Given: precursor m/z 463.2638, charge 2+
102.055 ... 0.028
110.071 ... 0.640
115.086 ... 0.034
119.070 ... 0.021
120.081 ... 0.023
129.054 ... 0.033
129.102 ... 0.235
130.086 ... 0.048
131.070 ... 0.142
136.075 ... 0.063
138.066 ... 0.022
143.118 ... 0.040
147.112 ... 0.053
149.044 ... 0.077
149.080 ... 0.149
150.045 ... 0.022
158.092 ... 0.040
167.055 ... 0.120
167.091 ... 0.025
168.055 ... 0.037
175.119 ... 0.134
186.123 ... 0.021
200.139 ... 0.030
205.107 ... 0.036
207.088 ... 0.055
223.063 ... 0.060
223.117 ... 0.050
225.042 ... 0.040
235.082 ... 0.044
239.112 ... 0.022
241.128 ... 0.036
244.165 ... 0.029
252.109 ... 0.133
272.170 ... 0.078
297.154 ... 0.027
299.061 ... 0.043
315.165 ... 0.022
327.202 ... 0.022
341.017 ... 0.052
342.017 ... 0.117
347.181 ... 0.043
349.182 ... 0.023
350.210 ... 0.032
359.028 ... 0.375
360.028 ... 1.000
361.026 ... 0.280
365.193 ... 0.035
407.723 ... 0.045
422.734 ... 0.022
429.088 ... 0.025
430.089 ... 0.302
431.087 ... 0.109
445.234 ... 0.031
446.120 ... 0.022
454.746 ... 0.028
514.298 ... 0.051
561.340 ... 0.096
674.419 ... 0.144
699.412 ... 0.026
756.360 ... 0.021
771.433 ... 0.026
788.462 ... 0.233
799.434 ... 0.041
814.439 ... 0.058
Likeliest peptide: HNIVLSSR
Probability: 0.99
Next best: none in contention
PTMs: none
Elemental formula: C39H68N14O12
Calculated mass: 924.5141 Da
Bond coverage: 5 of 7
Residues the ladder does not order: V4-L5
Explained peaks: 110.071 is imm(H); 788.462 is y7; 674.419 is y6; 175.119 is y1; 252.109 is b2; 561.340 is y5; 235.082 is b2-17; 347.181 is b3-18; 158.092 is y1-17; 365.193 is b3; 454.746 is p-17^2; 771.433 is y7-17; 349.182 is y3; 327.202 is internal NIV

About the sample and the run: Enzyme used for proteolysis: trypsin. Source instrument: Q Exactive HF.